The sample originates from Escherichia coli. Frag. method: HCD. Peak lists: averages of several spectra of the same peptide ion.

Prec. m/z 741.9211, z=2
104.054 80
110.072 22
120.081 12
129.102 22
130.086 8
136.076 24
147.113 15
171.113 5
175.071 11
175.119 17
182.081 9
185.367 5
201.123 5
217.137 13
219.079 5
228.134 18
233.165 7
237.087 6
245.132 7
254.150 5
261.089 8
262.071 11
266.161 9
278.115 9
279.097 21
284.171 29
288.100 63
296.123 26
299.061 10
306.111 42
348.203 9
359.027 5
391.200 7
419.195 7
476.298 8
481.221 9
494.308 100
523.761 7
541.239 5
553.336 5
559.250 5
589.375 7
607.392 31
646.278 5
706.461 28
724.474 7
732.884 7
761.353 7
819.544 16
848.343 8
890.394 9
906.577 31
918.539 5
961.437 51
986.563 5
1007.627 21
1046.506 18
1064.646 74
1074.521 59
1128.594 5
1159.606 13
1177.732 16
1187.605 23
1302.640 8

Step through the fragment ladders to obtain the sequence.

The precursor has m/z 741.9211 and charge 2+, which gives a neutral mass of 1481.828 Da.

y series from the C-terminal end, starting value H2O + H+ (19.018):
y1 147.113: +128.095 = K
y 494.308: +347.195 = an unread stretch
y 607.392: +113.084 = L/I
y 706.461: +99.069 = V
y 819.544: +113.083 = L/I
y 906.577: +87.033 = S
y 1007.627: +101.050 = T
y 1064.646: +57.019 = G
y 1177.732: +113.086 = L/I
Going from the last y ion to the whole peptide (MH+): 305.10 = an unread stretch

Start at 1.007 (a proton) and follow the b series from the N-terminus:
b2 175.071: +174.064 = perhaps A + C, or S + S (order unknown)
b3 306.111: +131.040 = M
b4 419.195: +113.084 = L/I

Combined: <174.064>MLGTSLVL<347.195>K. These steps give only the mass of each gap. L = Leu or Ile.

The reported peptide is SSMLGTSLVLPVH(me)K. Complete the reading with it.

Gap 174.064 -> SS (174.064)
Gap 347.195 -> PVH(me) (347.196)
Total: 1481.828 Da calculated, 1481.828 Da from the precursor.

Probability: 99%
Ions assigned: y1 = 147.11 | y4 = 494.31 | y5 = 607.39 | y6 = 706.46 | y7 = 819.54 | y8 = 906.58 | y9 = 1007.63 | y10 = 1064.65 | y11 = 1177.73 | b2 = 175.07 | b3 = 306.11 | b4 = 419.20 | y1-H2O = 129.10 | y1-NH3 = 130.09 | y4-H2O = 476.30 | b3-H2O = 288.10 | b6-H2O = 559.25 | a3 = 278.12 | a4 = 391.20 | internal LG = 171.11 | internal SL = 201.12 | internal ML-CO = 217.14 | internal SM = 219.08 | internal ML = 245.13 | internal PVH(me) = 348.20 | immonium M = 104.05 | immonium H = 110.07